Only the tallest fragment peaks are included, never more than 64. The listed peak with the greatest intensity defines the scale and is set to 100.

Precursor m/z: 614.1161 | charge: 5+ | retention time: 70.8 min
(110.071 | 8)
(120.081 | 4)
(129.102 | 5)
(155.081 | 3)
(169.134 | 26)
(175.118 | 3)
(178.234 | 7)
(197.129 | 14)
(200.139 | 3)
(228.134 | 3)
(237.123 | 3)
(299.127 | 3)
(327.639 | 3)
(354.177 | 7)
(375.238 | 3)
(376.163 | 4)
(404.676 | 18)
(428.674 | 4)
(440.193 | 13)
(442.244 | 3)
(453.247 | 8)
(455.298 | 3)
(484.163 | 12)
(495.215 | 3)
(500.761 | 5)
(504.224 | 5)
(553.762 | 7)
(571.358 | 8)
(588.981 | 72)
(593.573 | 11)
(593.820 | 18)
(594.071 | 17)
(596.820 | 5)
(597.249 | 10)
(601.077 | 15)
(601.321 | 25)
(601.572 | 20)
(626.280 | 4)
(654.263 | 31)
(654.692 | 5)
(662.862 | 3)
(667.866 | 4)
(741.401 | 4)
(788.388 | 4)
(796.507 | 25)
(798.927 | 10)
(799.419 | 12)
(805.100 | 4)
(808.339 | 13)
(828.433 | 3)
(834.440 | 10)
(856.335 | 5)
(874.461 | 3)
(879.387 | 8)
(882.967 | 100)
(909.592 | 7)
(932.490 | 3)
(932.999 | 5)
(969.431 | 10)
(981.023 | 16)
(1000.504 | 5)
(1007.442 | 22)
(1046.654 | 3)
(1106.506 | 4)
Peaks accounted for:
175.118 y1+ +R
375.238 y3+ +TV
571.358 y5+ +PV
796.507 y7+ +PK
909.592 y8+ +L
455.298 y8++
1046.654 y9+ +H
667.866 y11++ +C(cam)Q
741.401 y12++ +F
798.927 y13++ +D
834.440 y14++ +A
882.967 y15++ +P
588.981 y15+++
932.490 y16++ +V
981.023 y17++ +P
805.100 y22+++
484.163 b4+
597.249 b5+ +L
299.127 b5++
654.263 b6+ +G
327.639 b6++
376.163 b7++ +P
808.339 b8+ +G
404.676 b8++
879.387 b9+ +A
440.193 b9++
1007.442 b10+ +Q
504.224 b10++
1106.506 b11+ +V
553.762 b11++
874.461 y15-NH3++
495.215 b10-H2O++
155.081 int(GP)
169.134 int(VP-CO)
197.129 int(VP)
200.139 int(QV-CO)
228.134 int(QV)
354.177 int(PGAQ)
453.247 int(PGAQV)
110.071 immonium H
120.081 immonium F
932.999 y16++ 13C
Candidate sequences:
* HDAC(cam)LGPGAQVPVPADFC(cam)QHLPKPVTVR (confidence 0.99)
Modifications: carbamidomethylation on C4 and carbamidomethylation on C18 | Error: +3.7 ppm | Backbone bonds with an ion: 20 of 27 | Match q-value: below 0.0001 | Observed mass: 3065.544 Da | Stretches of unproven order: H1-C4, C18-Q19, P22-K23, P24-V25, T26-V27

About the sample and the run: The proteins were cleaved with trypsin. The instrument in this experiment was Orbitrap Fusion Lumos; ions were fragmented by HCD.